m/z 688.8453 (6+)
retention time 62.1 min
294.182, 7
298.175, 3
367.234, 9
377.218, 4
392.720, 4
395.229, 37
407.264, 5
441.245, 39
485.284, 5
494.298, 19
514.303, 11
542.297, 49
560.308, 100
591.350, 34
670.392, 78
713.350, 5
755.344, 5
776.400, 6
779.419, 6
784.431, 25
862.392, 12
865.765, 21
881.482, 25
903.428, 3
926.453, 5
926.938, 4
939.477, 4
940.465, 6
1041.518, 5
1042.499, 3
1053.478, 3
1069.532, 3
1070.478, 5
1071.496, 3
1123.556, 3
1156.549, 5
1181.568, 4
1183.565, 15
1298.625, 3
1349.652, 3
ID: EAYHLPLPMAAEPLPSSSVSGEEARLPHREEAEIAESK (prob. 60%)
Matched peaks:
- y(19)^3, 713.350
- y(24)^3, 865.765
- y(19)^2, 1069.532
- b(10), 1123.556
- y(11), 1298.625

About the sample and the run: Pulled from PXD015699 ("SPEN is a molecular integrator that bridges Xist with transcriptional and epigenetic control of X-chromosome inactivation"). Sampled organism(s): Mus musculus. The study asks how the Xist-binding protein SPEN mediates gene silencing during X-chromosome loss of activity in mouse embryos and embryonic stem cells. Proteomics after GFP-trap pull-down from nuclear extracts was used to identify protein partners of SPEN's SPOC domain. Experimental condition: material: nuclear extract; extract: GFP-trap immunoprecipitate. Peptides were produced with trypsin as the protease. The measurements used Q Exactive HF-X as the mass spectrometer and HCD for fragmentation.